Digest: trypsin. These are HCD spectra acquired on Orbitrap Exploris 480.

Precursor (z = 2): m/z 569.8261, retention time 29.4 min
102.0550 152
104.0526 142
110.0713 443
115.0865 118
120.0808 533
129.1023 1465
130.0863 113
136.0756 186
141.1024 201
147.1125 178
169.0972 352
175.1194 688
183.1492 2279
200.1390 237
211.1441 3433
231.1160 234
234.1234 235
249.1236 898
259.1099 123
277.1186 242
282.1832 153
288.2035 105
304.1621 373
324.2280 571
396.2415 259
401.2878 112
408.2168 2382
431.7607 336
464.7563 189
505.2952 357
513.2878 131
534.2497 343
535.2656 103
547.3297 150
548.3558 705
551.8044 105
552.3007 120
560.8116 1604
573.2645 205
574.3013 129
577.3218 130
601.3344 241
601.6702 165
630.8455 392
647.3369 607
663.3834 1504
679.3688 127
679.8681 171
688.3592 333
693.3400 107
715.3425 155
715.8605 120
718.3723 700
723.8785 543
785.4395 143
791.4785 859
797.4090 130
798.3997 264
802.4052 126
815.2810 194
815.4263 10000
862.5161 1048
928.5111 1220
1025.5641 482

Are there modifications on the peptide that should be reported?
Nope.

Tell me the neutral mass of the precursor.
With 1.00728 as the proton mass, (m/z − 1.00728) × 2 = 1137.638 Da.

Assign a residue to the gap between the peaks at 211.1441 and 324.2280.
Subtraction gives 113.0839, which matches the residue mass of leucine or isoleucine (L/I) (113.0841).

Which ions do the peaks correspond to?
175.1194 y1, 304.1621 y2, 534.2497 y4, 647.3369 y5, 718.3723 y6, 815.4263 y7, 408.2168 y7^2, 928.5111 y8, 464.7563 y8^2, 1025.5641 y9, 513.2878 y9^2, 211.1441 b2, 324.2280 b3, 797.4090 y7-H2O, 798.3997 y7-NH3, 183.1492 a2, 141.1024 int. PA-CO, 169.0972 int. PA, 282.1832 int. IPA, 102.0550 E immonium

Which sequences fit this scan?
- LPIPALTEER | near certain, 99%

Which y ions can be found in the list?
y1, y2, y4, y5, y6, y7, y8 and y9.

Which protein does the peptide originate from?
Ribosome-recycling factor (frr, B2UKL9), residues 103 to 112.

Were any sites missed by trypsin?
There are none.